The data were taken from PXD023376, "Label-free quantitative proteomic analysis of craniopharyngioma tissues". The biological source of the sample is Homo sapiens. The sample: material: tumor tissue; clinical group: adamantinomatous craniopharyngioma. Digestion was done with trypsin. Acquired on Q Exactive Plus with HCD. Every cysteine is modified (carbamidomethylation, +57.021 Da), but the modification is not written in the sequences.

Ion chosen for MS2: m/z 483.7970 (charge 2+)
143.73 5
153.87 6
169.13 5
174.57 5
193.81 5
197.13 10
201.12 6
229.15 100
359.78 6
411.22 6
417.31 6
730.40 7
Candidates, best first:
1. ISVELPVPI - 90%
Modified residues: none; Calculated mass: 965.5797 Da; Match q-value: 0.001; Protein: Immunoglobulin superfamily member 1 (IGSF1, Q8N6C5); Residues: 1328-1336; Protein's organism: Homo sapiens; Observed mass: 965.579 Da; Order not shown by the fragments: I1-S2, V3-V7, P8-I9
Peak labels: 169.13 = internal PV-CO; 197.13 = internal PV; 201.12 = b2; 229.15 = y2; 411.22 = b4-H2O